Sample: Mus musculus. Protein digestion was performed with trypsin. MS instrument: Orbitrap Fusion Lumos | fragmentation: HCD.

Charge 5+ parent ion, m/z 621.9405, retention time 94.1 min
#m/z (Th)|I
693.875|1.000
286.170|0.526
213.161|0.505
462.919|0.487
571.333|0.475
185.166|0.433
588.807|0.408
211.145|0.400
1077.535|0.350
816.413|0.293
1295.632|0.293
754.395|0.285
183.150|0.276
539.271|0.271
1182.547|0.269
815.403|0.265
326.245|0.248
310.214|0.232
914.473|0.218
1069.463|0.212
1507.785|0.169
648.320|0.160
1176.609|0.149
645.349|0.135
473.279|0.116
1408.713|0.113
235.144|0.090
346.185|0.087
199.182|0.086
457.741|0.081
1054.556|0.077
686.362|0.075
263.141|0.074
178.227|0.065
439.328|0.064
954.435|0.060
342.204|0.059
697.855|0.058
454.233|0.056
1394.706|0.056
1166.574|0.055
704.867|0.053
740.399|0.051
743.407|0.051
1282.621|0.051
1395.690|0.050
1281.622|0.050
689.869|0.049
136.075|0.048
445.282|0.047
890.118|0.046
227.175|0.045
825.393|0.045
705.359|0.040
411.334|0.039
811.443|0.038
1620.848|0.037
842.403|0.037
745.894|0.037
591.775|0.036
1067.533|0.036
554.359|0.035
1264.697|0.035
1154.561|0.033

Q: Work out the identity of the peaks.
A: 693.875 = y12++ | 286.170 = y5++ | 213.161 = b2 | 462.919 = y12+++ | 571.333 = y5 | 185.166 = a2 | 588.807 = y10++ | 211.145 = internal PL | 1077.535 = y9 | 754.395 = b13++ | 183.150 = internal PL-CO | 539.271 = y9++ | 815.403 = y7 | 326.245 = b3 | 310.214 = internal LVP | 914.473 = y8 | 1507.785 = b13 | 1176.609 = y10 | 645.349 = y11++ | 473.279 = internal PLVY | 235.144 = internal VY-CO | 346.185 = y3 | 199.182 = internal LL-CO | 457.741 = y8++ | 1054.556 = b9 | 686.362 = y6 | 263.141 = internal VY | 439.328 = b4 | 342.204 = internal LLD | 454.233 = internal PLNE | 743.407 = y13++ | 689.869 = b12++ | 136.075 = Imm-Y | 227.175 = internal LL | 411.334 = a4 | 554.359 = b5 | 1264.697 = b11

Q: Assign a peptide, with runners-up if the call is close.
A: {"IVLLDESFHPLNELVPLVYVEDPKGNR": "99%"}

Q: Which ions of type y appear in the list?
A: y3, y5, y6, y7, y8, y9, y10, y11, y12 and y13.